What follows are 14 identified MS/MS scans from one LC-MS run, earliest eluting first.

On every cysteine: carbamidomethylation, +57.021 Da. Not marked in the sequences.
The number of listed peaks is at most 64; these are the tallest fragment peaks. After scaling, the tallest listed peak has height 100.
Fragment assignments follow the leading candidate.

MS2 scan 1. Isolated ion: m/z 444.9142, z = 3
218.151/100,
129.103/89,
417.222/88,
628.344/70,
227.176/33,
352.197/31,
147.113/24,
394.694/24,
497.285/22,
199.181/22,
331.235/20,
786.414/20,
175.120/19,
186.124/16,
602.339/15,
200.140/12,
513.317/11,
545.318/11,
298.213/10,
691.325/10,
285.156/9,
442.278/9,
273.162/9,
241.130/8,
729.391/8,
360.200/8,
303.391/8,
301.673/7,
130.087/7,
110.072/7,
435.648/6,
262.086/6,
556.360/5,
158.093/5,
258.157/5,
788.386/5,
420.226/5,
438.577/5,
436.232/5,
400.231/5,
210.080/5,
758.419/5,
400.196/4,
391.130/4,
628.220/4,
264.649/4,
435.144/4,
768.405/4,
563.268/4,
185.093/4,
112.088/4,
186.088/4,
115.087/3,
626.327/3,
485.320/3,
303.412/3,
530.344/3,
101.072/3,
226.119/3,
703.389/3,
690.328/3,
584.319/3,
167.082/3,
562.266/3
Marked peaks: y1 +R = 175.120 | y3 +GQ = 360.200 | y4 +G = 417.222 | y5 +K = 545.318 | y5++ = 273.162 | y6 +G = 602.339 | y6++ = 301.673 | y7 +T = 703.389 | y7++ = 352.197 | b2 +TR = 258.157 | b3++ +L = 186.124 | b4 +A = 442.278 | b5 +A = 513.317 | b6 +D = 628.344 | b7 +T = 729.391 | b8 +G = 786.414 | y1-NH3 = 158.093 | y4-NH3 = 400.196 | y5-NH3++ = 264.649 | b2-NH3 = 241.130 | b8-H2O = 768.405 | a5 = 485.320 | a8 = 758.419 | int GQ = 186.088 | Imm-Q = 101.072 | Imm-R-NH3 = 112.088
Top candidate: TRLAADTGKGGQR with an M+2 precursor (very high)
Mods: none
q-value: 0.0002
Species: Drosophila melanogaster

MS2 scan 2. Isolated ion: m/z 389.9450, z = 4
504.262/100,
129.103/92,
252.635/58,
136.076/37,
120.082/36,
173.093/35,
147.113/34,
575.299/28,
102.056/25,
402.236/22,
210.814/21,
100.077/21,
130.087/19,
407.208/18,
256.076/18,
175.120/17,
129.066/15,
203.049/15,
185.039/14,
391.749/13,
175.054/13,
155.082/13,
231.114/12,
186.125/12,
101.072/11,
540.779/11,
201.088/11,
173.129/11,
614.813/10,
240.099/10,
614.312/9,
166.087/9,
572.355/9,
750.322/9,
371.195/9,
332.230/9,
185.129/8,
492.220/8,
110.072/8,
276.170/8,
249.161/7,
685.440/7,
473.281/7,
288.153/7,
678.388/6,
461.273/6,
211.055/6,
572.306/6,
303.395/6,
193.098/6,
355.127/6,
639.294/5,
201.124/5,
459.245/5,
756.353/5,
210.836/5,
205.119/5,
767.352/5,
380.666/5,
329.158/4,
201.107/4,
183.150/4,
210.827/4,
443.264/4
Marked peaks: y1 +K = 147.113 | y3 +GK = 332.230 | y4 +E = 461.273 | y8++ = 459.245 | y9++ +Y = 540.779 | y10++ +F = 614.312 | b2 +AE = 201.088 | y1-H2O = 129.103 | y1-NH3 = 130.087 | y4-H2O = 443.264 | y5-NH3 = 572.306 | a2 = 173.093 | int RGD = 329.158 | int YRGD = 492.220 | Imm-Q = 101.072 | Imm-E = 102.056 | Imm-F = 120.082 | Imm-Y = 136.076 | y10++ iso1 = 614.813
Top candidate: AEQFYRGDQEGKK with an M+1 precursor (very high)
Mods: none
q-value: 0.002
Species: Drosophila melanogaster

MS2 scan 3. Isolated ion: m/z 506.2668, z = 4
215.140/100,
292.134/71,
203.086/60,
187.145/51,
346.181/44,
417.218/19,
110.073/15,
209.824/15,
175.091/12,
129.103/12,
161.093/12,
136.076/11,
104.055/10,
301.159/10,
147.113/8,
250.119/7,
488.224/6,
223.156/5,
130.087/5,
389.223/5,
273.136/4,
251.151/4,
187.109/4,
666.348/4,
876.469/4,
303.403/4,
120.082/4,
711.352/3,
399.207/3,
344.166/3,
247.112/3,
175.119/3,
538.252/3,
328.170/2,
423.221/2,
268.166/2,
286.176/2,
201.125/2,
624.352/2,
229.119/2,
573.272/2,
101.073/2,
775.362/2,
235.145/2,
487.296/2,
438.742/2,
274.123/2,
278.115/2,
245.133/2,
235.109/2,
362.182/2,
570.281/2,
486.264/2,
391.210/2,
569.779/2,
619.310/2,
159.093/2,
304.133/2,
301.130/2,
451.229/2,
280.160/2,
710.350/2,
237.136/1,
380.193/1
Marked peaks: y1 +K = 147.113 | y3 +FE = 423.221 | y4 +D = 538.252 | y5 +K = 666.348 | y7 +PL = 876.469 | y7++ = 438.742 | b2 +HI = 251.151 | b3 +E = 380.193 | b4 +A = 451.229 | b8+++ = 328.170 | b9++ +Y = 573.272 | y1-H2O = 129.103 | y1-NH3 = 130.087 | b3-H2O = 362.182 | b5-H2O = 570.281 | a2 = 223.156 | Imm-H = 110.073 | Imm-F = 120.082 | Imm-Y = 136.076
Top candidate: HIEAHKEHYPLKDFEK with an M+1 precursor (high)
Mods: none
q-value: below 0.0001
Species: Drosophila melanogaster

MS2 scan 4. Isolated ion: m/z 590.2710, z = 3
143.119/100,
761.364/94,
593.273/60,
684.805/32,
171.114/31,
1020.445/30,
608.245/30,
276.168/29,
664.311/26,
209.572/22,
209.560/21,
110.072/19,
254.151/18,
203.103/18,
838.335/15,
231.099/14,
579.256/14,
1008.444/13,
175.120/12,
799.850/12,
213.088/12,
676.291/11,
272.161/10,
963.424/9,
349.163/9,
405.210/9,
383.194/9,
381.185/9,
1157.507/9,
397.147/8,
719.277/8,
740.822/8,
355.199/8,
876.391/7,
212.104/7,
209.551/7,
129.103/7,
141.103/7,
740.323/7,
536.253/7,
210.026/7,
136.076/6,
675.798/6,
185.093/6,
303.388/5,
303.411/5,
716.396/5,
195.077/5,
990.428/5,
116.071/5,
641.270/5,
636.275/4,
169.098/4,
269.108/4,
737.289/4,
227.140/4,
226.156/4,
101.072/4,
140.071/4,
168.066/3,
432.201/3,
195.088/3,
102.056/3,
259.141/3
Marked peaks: y1 +R = 175.120 | y2 +T = 276.168 | y3 +E = 405.210 | y4 +M = 536.253 | y5 +G = 593.273 | y6 +A = 664.311 | y7 +P = 761.364 | y7++ = 381.185 | y8 +D = 876.391 | y9 +S = 963.424 | y10 +G = 1020.445 | y11 +H = 1157.507 | y11++ = 579.256 | y12++ +N = 636.275 | y13++ +P = 684.805 | y15++ +TE = 799.850 | b2 +GL = 171.114 | b3 +T = 272.161 | b10 = 1008.444 | y2-NH3 = 259.141 | y13-H2O++ = 675.798 | y13-NH3++ = 676.291 | y14-H2O++ = 740.323 | b3-H2O = 254.151 | b4-H2O = 383.194 | b10-H2O = 990.428 | a2 = 143.119 | int PA-CO = 141.103 | int PA = 169.098 | int DP-CO = 185.093 | int HG = 195.088 | int TE-CO = 203.103 | int PN = 212.104 | int DP = 213.088 | int TE = 231.099 | int PNH = 349.163 | int HGSD = 397.147 | int PNHGSD = 608.245 | Imm-E = 102.056 | Imm-H = 110.072 | y14-H2O++ iso1 = 740.822
Top candidate: GLTEPNHGSDPAGMETR (very high)
Mods: none
Mass error: +3.7 ppm
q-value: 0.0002
Species: Drosophila melanogaster

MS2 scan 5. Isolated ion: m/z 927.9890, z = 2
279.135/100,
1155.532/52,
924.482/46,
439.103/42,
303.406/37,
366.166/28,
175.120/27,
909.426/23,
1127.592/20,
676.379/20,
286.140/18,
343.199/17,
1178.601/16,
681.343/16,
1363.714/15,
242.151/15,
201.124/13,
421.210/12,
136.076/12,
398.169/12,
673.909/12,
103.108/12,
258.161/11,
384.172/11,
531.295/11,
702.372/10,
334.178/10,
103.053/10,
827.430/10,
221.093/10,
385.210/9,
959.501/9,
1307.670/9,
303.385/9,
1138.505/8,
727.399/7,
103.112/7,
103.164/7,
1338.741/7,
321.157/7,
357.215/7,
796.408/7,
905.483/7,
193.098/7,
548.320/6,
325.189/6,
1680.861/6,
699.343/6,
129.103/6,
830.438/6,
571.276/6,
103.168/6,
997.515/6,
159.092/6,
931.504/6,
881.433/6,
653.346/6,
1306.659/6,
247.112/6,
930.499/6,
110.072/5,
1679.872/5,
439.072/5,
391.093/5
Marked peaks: y1 +R = 175.120 | y4 +PLY = 548.320 | y5 +Q = 676.379 | y8 +PGE = 959.501 | y10 +PA = 1127.592 | b2 +LQ = 242.151 | b3 +T = 343.199 | b6 +MPR = 727.399 | b11 = 1178.601 | b12 +Q = 1306.659 | b13++ +P = 702.372 | b15 +LY = 1679.872 | y2-NH3 = 321.157 | y4-NH3 = 531.295 | y12-NH3 = 1363.714 | b3-H2O = 325.189 | Imm-Y = 136.076 | b12 iso1 = 1307.670 | b15 iso1 = 1680.861
Top candidate: LQTMPRPAPGEQPLYR with an M+1 precursor (very high)
Mods: none
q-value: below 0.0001
Species: Drosophila melanogaster

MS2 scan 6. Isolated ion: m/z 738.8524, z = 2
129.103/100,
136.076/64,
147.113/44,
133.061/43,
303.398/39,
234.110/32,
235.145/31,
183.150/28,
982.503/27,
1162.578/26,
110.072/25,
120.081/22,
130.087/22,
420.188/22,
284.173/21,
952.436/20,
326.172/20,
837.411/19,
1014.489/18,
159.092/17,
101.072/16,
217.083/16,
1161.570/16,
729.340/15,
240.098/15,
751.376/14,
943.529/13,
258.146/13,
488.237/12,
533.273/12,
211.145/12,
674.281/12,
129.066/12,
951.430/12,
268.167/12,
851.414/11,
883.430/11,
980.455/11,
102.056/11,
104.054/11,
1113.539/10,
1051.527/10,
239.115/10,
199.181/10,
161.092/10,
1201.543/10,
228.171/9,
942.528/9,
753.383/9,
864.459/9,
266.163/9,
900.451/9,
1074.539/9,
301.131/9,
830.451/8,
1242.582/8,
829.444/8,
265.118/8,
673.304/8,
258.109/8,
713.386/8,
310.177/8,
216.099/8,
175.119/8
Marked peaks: y1 +K = 147.113 | y6 = 753.383 | y7 +F = 900.451 | y8 +N = 1014.489 | b7 = 851.414 | y1-H2O = 129.103 | y1-NH3 = 130.087 | y2-H2O = 258.146 | y7-NH3 = 883.430 | b3-H2O = 258.109 | a2 = 161.092 | parent-H2O++ = 729.340 | Imm-E = 102.056 | Imm-F = 120.081 | Imm-Y = 136.076 | Imm-W = 159.092
Top candidate: TSSWNFKDYAEK with an M+1 precursor (high)
Mods: none
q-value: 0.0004
Species: Drosophila melanogaster

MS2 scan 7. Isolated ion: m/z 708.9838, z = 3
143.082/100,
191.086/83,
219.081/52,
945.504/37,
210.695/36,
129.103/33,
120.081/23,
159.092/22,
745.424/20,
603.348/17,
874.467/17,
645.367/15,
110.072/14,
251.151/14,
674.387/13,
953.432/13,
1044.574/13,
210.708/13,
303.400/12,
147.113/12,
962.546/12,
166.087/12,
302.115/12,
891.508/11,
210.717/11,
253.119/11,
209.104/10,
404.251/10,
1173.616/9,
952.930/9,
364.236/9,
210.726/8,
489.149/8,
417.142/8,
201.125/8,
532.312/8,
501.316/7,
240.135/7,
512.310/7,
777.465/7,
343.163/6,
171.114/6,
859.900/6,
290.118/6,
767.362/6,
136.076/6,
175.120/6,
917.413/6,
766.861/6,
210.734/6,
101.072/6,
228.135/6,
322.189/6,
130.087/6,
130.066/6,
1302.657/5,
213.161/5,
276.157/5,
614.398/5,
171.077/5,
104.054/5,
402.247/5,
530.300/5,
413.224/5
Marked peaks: y1 +K = 147.113 | y2 +E = 276.157 | y3 +K = 404.251 | y4 +Q = 532.312 | y5 +A = 603.348 | y6 +A = 674.387 | y7 +A = 745.424 | y8 +E = 874.467 | y9 +A = 945.504 | y10 +V = 1044.574 | y11 +E = 1173.616 | y12 +E = 1302.657 | y14++ +DD = 766.861 | y15++ +W = 859.900 | y16++ +D = 917.413 | y17++ +A = 952.930 | b2 +SM = 219.081 | b3 +A = 290.118 | y1-H2O = 129.103 | y1-NH3 = 130.087 | a2 = 191.086 | int AA = 143.082 | int VA = 171.114 | int DW = 302.115 | int AEAA = 343.163 | int DWD = 417.142 | int DDEE = 489.149 | Imm-Q = 101.072 | Imm-M = 104.054 | Imm-W = 159.092 | y14++ iso1 = 767.362 | y17++ iso1 = 953.432
Top candidate: SMADWDDEEVAEAAAQKEK with an M+2 precursor (very high)
Mods: none
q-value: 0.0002
Species: Drosophila melanogaster

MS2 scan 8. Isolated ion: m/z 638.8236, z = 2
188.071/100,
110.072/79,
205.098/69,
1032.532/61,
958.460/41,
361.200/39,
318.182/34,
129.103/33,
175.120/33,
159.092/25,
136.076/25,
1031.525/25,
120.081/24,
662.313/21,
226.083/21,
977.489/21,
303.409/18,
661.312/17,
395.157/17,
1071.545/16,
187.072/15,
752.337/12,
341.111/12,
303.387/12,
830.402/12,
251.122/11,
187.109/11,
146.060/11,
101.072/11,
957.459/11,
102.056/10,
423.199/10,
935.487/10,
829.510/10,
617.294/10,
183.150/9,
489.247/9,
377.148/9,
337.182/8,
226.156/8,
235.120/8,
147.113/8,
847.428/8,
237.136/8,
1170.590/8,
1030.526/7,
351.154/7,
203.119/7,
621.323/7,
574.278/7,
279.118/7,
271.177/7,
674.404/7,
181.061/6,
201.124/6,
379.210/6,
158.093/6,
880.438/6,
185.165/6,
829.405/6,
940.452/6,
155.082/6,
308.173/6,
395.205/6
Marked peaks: y1 +R = 175.120 | y2 +W = 361.200 | y5 +EFD = 752.337 | y6 +K = 880.438 | y7 +P = 977.489 | y7++ = 489.247 | b2 +GE = 187.072 | y1-NH3 = 158.093 | Imm-E = 102.056 | Imm-F = 120.081 | Imm-W = 159.092
Top candidate: GELPKEFDWR (very high)
Mods: none
Mass error: +6.2 ppm
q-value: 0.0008

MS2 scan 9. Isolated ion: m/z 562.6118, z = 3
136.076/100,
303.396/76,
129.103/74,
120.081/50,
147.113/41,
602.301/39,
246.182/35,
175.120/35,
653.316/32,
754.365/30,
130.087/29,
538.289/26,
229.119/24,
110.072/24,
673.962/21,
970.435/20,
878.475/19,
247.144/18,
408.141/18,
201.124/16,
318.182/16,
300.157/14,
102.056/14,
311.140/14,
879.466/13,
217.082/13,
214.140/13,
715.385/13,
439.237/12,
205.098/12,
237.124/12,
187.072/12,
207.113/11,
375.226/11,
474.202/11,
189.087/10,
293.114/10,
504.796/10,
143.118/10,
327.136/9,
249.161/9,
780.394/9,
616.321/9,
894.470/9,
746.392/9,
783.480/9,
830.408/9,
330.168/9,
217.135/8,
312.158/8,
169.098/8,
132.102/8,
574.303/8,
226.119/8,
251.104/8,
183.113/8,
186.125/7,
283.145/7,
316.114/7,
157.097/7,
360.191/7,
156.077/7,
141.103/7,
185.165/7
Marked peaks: y1 +K = 147.113 | y2 +V = 246.182 | y3 +E = 375.226 | y4 +Y = 538.289 | y5 +D = 653.316 | y6 +T = 754.365 | y8 +DT = 970.435 | b3 +KFY = 439.237 | b4 +Y = 602.301 | b5 +I = 715.385 | b6 +D = 830.408 | y1-H2O = 129.103 | y1-NH3 = 130.087 | a4 = 574.303 | int IDT-H2O = 312.158 | int IDT = 330.168 | int DYE = 408.141 | int FYY = 474.202 | Imm-E = 102.056 | Imm-F = 120.081 | Imm-Y = 136.076
Top candidate: KFYYIDTTDYEVK with an M+1 precursor (very high)
Mods: none
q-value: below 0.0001

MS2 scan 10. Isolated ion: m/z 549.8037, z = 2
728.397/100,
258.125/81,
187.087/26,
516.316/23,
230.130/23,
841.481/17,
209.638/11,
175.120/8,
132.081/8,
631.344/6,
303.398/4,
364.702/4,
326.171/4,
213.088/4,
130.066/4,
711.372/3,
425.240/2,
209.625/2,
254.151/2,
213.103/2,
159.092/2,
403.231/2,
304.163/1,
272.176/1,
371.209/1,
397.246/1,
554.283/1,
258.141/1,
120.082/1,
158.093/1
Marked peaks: y1 +R = 175.120 | y2 +E = 304.163 | y3 +V = 403.231 | y4 +L = 516.316 | y5 +D = 631.344 | y6 +P = 728.397 | y6++ = 364.702 | y7 +I = 841.481 | b2 +AW = 258.125 | b3 +I = 371.209 | y1-NH3 = 158.093 | y6-NH3 = 711.372 | a2 = 230.130 | int PD = 213.088 | int IPD = 326.171 | int PDLV = 425.240 | int PDLVE = 554.283 | Imm-W = 159.092
Top candidate: AWIPDLVER (very high)
Mods: none
Mass error: +5.4 ppm
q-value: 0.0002

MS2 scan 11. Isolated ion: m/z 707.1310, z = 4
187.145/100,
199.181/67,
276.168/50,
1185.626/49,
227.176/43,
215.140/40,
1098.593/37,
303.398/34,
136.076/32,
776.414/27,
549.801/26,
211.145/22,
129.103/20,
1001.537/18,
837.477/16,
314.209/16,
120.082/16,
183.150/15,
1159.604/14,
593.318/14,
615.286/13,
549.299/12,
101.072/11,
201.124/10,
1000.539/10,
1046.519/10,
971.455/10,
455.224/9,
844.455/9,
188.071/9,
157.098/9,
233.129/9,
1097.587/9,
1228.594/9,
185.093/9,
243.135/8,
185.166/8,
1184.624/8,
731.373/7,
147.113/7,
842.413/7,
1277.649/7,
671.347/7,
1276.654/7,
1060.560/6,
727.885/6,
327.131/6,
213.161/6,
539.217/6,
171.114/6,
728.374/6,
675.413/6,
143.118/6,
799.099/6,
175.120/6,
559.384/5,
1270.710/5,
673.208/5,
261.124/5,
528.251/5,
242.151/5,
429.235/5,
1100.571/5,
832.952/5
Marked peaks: y1 +R = 175.120 | y2 +T = 276.168 | y4 +HD = 528.251 | y5 +S = 615.286 | y6 +L = 728.374 | y7 +N = 842.413 | y8 +E = 971.455 | y10 +EK = 1228.594 | y11++ +I = 671.347 | y12++ +L = 727.885 | y13++ +P = 776.414 | y14++ +L = 832.952 | y20+++ = 799.099 | b2 +TL = 215.140 | b3 +V = 314.209 | b4 +D = 429.235 | b9 = 1046.519 | b10 +L = 1159.604 | a2 = 187.145 | int DPN = 327.131 | int PNDK = 455.224 | int PNDKYL = 731.373 | Imm-Y = 136.076
Top candidate: TLVDPNDKYLLPLIEKENLSHDTR with an M+2 precursor (very high)
Mods: none
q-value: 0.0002

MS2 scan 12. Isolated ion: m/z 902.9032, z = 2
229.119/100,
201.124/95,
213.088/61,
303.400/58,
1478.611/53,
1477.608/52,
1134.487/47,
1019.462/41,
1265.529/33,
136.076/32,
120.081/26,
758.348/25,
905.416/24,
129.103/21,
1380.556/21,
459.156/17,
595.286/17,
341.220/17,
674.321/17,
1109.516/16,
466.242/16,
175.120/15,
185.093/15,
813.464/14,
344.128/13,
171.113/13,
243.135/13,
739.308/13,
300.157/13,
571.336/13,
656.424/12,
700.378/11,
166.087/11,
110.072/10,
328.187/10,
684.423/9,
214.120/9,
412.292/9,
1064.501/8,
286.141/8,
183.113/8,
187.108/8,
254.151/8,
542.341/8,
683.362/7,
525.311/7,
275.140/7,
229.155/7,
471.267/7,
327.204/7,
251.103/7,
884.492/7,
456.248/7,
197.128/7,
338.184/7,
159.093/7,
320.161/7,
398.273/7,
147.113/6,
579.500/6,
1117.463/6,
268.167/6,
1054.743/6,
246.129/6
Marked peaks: y1 +R = 175.120 | y2 +Y = 338.184 | y3 +Q = 466.242 | y4 +E = 595.286 | y5 +Y = 758.348 | y6 +F = 905.416 | y7 +N = 1019.462 | y8 +N[+0.9840] = 1134.487 | y9 +M = 1265.529 | y10 +D = 1380.556 | y11 +P = 1477.608 | y11++ = 739.308 | b2 +DL = 229.119 | b3 +V = 328.187 | y8-NH3 = 1117.463 | a2 = 201.124 | int PD-CO = 185.093 | int VP = 197.128 | int PD = 213.088 | int PDM = 344.128 | int PDMN[+0.9840] = 459.156 | Imm-F = 120.081 | Imm-Y = 136.076 | y11 iso1 = 1478.611
Top candidate: DLVPDMN[+0.9840]NFYEQYR (very high)
Mods: deamidation on N7
Mass error: +8.0 ppm
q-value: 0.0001
Species: Drosophila melanogaster

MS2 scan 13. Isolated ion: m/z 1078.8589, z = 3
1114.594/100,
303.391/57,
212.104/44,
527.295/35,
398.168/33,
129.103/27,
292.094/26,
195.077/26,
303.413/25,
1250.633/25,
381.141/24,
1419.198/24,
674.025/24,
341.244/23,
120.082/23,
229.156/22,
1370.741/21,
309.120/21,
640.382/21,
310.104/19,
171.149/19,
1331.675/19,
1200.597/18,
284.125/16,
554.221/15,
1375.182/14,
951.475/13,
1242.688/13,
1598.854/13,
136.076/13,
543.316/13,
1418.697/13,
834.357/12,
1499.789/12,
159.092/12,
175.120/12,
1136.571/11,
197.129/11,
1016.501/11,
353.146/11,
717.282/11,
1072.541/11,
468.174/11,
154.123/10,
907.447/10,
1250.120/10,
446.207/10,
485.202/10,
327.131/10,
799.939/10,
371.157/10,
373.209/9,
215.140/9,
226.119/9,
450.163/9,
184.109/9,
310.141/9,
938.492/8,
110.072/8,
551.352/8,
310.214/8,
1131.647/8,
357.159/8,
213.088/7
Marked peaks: y1 +R = 175.120 | y5 = 527.295 | y6 +L = 640.382 | y10 = 1114.594 | y11 +K = 1242.688 | y13 +GA = 1370.741 | y14 +E = 1499.789 | y17++ +SEW = 951.475 | y19++ +LE = 1072.541 | y20++ +Q = 1136.571 | y21++ +Q = 1200.597 | y23++ +YV = 1331.675 | y24++ +S = 1375.182 | y25++ +S = 1418.697 | b2 +NP = 212.104 | b3 +D = 327.131 | b4 +A = 398.168 | b5 +S = 485.202 | b8 +SYV = 834.357 | b2-NH3 = 195.077 | b3-H2O = 309.120 | b3-NH3 = 310.104 | b4-NH3 = 381.141 | b5-NH3 = 468.174 | b6-H2O = 554.221 | b7-H2O = 717.282 | a2 = 184.109 | int PD = 213.088 | int PDA = 284.125 | int PDAS = 371.157 | Imm-F = 120.082 | Imm-Y = 136.076 | Imm-W = 159.092 | y25++ iso1 = 1419.198
Top candidate: NPDASSYVQQLESEWEGAKPFTELPGPTR with an M+1 precursor (very high)
Mods: none
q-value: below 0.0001
Species: Drosophila melanogaster

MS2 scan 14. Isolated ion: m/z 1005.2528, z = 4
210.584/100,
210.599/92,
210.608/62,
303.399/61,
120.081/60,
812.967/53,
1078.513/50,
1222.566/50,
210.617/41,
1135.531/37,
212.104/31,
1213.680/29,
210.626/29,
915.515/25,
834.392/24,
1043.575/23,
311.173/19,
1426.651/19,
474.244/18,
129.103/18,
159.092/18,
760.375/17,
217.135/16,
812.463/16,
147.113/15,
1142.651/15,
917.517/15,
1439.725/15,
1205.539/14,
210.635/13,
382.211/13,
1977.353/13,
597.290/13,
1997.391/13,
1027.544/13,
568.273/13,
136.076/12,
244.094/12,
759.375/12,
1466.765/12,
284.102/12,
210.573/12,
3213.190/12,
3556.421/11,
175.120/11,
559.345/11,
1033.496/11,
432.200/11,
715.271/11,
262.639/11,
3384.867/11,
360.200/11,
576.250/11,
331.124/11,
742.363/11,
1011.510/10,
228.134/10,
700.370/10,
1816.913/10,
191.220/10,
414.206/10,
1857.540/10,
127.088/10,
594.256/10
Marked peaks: y1 +R = 175.120 | y3 +NA = 360.200 | y4 +N = 474.244 | y7 +SCL = 834.392 | y9 +PF = 1078.513 | y10 +G = 1135.531 | y10++ = 568.273 | y11 +S = 1222.566 | y13 +GF = 1426.651 | y11-NH3 = 1205.539 | b14-NH3++ = 742.363 | a3 = 228.134 | int PNV = 311.173 | int PNVA = 382.211 | int PEEQL = 597.290 | Imm-F = 120.081
Top candidate: ASPTGMILMDEVRVPEEQLLPNVAGFSGPFSCLNNAR with an M+1 precursor (high)
Mods: only the fixed ones
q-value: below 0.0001
Species: Drosophila melanogaster

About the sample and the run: Organism of origin: Drosophila melanogaster. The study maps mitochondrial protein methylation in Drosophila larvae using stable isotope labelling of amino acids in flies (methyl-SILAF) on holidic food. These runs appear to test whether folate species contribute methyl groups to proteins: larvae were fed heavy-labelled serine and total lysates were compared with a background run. Larvae grown on holidic food with light or isotope-labelled serine; total larval proteins reduced, alkylated, trypsin-digested, desalted on C18; LC-MS/MS on Q Exactive HF. Protease used: trypsin. Fragmentation | HCD.